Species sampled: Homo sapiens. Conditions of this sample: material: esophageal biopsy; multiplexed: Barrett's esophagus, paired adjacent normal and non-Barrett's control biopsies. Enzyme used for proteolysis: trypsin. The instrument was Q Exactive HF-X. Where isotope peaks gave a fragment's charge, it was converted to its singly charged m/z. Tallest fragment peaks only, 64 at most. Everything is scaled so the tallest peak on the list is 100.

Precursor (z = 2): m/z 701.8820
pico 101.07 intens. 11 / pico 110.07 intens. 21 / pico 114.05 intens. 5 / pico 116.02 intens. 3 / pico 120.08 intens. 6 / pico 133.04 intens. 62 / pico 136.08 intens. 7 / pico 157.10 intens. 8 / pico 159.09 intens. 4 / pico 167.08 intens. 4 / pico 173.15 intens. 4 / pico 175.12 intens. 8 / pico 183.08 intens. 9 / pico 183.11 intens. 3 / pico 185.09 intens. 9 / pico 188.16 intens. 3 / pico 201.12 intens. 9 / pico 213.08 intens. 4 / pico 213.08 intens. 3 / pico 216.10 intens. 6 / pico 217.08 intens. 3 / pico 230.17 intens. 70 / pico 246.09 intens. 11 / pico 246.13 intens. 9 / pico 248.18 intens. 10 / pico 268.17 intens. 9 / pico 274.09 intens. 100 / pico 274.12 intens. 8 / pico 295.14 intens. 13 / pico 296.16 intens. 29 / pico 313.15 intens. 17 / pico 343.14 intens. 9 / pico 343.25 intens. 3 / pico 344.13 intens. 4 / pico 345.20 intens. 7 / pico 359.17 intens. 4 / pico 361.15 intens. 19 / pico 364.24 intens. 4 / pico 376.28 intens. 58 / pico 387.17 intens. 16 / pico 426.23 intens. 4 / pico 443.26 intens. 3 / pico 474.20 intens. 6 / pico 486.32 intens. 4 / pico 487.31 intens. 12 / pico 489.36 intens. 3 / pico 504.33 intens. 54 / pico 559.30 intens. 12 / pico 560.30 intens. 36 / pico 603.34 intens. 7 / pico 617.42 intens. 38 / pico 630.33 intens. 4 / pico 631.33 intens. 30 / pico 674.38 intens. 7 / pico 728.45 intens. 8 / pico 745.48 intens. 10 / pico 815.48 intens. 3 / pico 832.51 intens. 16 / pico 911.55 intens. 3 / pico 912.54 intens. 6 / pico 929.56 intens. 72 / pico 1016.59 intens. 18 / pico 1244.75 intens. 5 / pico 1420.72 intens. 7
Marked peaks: y1 +K[TMT6plex] = 376.28 | y2 +Q = 504.33 | y3 +L = 617.42 | y4 +Q = 745.48 | y5 +S = 832.51 | y6 +P = 929.56 | y7 +S = 1016.59 | b1 +[Acetyl]-A = 114.05 | b2 +C[Carbamidomethyl] = 274.09 | b3 +L = 387.17 | b4 +S = 474.20 | y2-H2O = 486.32 | y2-NH3 = 487.31 | y4-NH3 = 728.45 | y5-NH3 = 815.48 | y6-H2O = 911.55 | y6-NH3 = 912.54 | a2 = 246.09 | a3 = 359.17 | internal-SP-CO = 157.10 | internal-SP-H2O = 167.08 | internal-LS-H2O = 183.11 | internal-SP = 185.09 | internal-LS = 201.12 | internal-SQ = 216.10 | internal-C[Carbamidomethyl]L-CO = 246.13 | internal-C[Carbamidomethyl]L = 274.12 | internal-PSQ-H2O = 295.14 | internal-PSQ = 313.15 | internal-C[Carbamidomethyl]LS-H2O = 343.14 | internal-C[Carbamidomethyl]LS = 361.15 | internal-PSQL = 426.23 | imm Q = 101.07 | imm C(cam) = 133.04 | tag ion = 230.17
Candidate: [Acetyl]-AC[Carbamidomethyl]LSPSQLQK[TMT6plex] - 0.99
Mods: acetylation on the N-terminus, carbamidomethylation on C2 and a TMT 6/10/11-plex tag on K10; Calculated monoisotopic mass: 1401.7489 Da; Share of listed intensity explained: 73%; Bond coverage: 9 of 9; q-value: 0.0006; Protein: Phytanoyl-CoA dioxygenase domain-containing protein 1 (PHYHD1, Q5SRE7); Species: Homo sapiens; Residues whose order the peaks leave open: none